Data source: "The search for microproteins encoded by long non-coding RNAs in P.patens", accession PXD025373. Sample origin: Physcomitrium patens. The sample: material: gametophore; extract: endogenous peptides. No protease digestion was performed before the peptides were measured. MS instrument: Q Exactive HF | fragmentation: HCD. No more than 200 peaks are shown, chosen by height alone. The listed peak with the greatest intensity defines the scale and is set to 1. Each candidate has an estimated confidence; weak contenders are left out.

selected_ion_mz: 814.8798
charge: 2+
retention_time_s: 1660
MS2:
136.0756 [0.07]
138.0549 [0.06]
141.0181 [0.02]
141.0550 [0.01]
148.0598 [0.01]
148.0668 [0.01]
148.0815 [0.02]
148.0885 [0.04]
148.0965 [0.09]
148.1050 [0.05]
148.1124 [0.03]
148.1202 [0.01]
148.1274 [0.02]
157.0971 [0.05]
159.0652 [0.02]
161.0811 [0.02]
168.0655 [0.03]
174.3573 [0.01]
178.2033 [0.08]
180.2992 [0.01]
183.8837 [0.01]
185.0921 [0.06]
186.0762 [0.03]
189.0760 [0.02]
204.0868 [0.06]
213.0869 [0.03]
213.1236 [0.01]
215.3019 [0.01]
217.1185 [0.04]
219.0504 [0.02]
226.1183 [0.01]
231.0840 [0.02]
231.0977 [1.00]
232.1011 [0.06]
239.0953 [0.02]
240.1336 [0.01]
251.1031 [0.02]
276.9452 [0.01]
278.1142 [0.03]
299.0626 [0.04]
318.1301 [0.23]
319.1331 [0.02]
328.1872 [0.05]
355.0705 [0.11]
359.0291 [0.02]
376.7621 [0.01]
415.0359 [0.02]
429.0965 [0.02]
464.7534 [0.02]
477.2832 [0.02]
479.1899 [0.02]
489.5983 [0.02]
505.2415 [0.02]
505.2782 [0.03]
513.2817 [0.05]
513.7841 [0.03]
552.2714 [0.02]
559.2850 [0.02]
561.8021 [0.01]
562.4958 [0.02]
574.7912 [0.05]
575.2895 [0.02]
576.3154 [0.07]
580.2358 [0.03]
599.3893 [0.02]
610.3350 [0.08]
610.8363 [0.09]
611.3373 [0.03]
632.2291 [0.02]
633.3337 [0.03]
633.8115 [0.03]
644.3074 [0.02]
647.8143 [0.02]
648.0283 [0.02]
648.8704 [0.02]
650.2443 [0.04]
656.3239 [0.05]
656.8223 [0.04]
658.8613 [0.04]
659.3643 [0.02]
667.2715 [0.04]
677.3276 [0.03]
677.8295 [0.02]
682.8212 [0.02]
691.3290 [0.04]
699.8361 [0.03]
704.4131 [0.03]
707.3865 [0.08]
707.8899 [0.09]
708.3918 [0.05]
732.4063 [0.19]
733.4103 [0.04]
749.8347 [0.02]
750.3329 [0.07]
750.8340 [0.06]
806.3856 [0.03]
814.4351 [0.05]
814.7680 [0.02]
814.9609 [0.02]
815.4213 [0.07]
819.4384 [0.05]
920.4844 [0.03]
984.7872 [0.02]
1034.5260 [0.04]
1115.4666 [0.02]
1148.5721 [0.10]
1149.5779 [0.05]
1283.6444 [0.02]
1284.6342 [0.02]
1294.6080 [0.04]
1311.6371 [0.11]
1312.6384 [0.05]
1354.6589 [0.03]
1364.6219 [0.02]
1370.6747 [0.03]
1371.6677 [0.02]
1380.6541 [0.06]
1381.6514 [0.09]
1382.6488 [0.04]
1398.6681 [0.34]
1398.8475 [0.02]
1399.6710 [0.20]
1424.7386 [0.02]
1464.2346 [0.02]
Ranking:
1) KVNYAGVSTNNYSPD | 0.99
PTMs: none
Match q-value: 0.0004
Observed mass: 1627.745 Da
Identified fragments:
mz,ion
136.0756,imm(Y)
157.0971,internal GV
185.0921,internal SP
213.0869,y2-18
231.0977,y2
232.1011,y2 13C
251.1031,internal YS
278.1142,internal NY
318.1301,y3
319.1331,y3 13C
477.2832,a4
479.1899,internal NNYS
505.2782,b4
559.2850,b5-17
574.7912,b11^2+
575.2895,b11^2+ 13C
576.3154,b5
633.3337,b6
647.8143,b12-17^2+
656.3239,b12^2+
656.8223,b12^2+ 13C
691.3290,b13-17^2+
699.8361,b13^2+
704.4131,a7
732.4063,b7
733.4103,b7 13C
819.4384,b8
920.4844,b9
1034.5260,b10
1148.5721,b11
1149.5779,b11 13C
1283.6444,a12
1294.6080,b12-17
1311.6371,b12
1312.6384,b12 13C
1370.6747,a13
1371.6677,a13 13C
1380.6541,b13-18
1381.6514,b13-17
1382.6488,b13-17 13C
1398.6681,b13
1399.6710,b13 13C